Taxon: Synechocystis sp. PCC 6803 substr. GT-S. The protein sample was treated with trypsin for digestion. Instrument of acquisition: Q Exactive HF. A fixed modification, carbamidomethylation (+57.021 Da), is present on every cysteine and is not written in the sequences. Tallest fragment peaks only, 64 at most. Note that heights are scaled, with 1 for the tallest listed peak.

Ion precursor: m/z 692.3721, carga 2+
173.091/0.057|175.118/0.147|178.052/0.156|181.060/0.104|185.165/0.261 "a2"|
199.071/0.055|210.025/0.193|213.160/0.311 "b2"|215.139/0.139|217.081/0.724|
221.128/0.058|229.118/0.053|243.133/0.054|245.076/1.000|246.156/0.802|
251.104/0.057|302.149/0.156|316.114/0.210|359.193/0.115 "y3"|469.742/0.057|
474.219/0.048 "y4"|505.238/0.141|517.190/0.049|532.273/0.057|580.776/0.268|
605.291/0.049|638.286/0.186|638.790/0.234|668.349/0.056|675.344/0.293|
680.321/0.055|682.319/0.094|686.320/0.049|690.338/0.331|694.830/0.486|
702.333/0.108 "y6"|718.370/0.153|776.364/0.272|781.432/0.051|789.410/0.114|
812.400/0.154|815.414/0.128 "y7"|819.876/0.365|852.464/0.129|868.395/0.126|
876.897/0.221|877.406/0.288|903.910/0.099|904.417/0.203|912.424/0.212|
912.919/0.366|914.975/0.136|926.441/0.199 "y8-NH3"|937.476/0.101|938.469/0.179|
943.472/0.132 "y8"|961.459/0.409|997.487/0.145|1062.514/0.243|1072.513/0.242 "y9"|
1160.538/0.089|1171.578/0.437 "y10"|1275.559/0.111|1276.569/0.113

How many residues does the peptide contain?
12 residues long.

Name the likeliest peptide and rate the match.
IVVEQLEVDPDK 99%

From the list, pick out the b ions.
b2.